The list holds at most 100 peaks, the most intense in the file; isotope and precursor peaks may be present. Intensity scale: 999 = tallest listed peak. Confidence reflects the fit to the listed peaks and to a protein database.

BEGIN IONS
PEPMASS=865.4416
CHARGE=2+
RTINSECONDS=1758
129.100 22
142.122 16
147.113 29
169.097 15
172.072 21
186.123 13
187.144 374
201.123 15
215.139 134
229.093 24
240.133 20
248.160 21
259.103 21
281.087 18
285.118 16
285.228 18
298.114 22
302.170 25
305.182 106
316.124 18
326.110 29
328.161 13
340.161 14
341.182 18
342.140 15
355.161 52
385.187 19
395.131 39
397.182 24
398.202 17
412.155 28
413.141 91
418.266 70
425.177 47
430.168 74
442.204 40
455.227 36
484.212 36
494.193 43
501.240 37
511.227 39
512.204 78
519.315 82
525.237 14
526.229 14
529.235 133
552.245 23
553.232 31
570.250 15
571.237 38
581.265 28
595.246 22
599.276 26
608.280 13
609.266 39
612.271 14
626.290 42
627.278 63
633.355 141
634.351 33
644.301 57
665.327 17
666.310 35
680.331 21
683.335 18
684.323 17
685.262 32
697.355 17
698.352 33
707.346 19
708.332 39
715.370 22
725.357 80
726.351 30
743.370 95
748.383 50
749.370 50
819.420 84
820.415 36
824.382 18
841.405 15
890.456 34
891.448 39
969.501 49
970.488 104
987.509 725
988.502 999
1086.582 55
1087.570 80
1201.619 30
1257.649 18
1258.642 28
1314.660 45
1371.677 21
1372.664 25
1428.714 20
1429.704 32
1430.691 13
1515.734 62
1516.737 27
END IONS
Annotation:
* 147.113 = y1 +K
* 248.160 = y2 +T
* 305.182 = y3 +G
* 418.266 = y4 +L
* 519.315 = y5 +T
* 633.355 = y6 +N
* 748.383 = y7 +D
* 819.420 = y8 +A
* 890.456 = y9 +A
* 987.509 = y10 +P
* 1086.582 = y11 +V
* 1257.649 = y13 +GN
* 1314.660 = y14 +G
* 1371.677 = y15 +G
* 1428.714 = y16 +G
* 1515.734 = y17 +S
* 215.139 = b2 +TL
* 302.170 = b3 +S
* 644.301 = b8
* 743.370 = b9 +V
* 969.501 = y10-H2O
* 970.488 = y10-NH3
* 749.370 = y17-H2O++
* 341.182 = b4-H2O
* 398.202 = b5-H2O
* 455.227 = b6-H2O
* 626.290 = b8-H2O
* 627.278 = b8-NH3
* 725.357 = b9-H2O
* 726.351 = b9-NH3
* 187.144 = a2
* 715.370 = a9
* 169.097 = PA internal
* 172.072 = GN internal
* 201.123 = LS internal
* 229.093 = GGN internal
* 240.133 = PAA internal
* 259.103 = SGGG internal
* 328.161 = GGNV internal
* 355.161 = PAAD internal
* 570.250 = PAADNT internal
* 1516.737 = y17 13C
Ranking:
1) TLSGGGGNVPAADNTLGTK | 99%
Formula: C71H120N22O28; Bond coverage: 16 of 18; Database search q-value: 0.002; From protein: IPTL-CTERM protein sorting domain-containing protein (MELA_00855, A0A564ZIL9); Position in protein: 153-171; Species: Candidatus Methylomirabilis; Specificity: one end was not made by the enzyme; Residues the ladder does not order: T1-L2, G7-N8

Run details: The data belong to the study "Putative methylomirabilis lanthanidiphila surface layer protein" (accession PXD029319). Origin (species): Candidatus Methylomirabilis lanthanidiphila. SDS-boiled, ultracentrifuged S-layer enrichment; urea denaturation, DTT/iodoacetamide, trypsin or chymotrypsin digestion, Oasis HLB desalting; nanoLC C18 gradient, Q Exactive Plus, Top10 DDA. Experimental condition: material: enriched S-layer patches from bioreactor enrichment culture; medium: nitrite mineral medium with methane; extract: S-layer enrichment (SDS boiling, ultracentrifugation). Proteolysis: trypsin.